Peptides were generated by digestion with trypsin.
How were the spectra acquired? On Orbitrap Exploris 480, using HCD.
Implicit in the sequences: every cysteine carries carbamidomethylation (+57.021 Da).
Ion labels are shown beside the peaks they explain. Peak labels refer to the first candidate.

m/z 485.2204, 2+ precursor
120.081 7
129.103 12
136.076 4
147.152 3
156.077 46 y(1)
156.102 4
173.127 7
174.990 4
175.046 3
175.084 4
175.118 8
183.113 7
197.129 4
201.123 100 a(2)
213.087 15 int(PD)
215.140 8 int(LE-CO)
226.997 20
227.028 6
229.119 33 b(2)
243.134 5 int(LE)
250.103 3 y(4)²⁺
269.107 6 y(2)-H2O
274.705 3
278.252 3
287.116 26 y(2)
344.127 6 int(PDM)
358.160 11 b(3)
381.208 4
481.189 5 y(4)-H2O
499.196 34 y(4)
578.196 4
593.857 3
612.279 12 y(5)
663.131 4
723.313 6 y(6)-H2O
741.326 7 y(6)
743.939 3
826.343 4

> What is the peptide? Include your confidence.
DLELPDMH
Probability: 0.99

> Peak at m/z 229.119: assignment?
m/z 229.119: b(2), the first 2 residues (DL), charge 1+.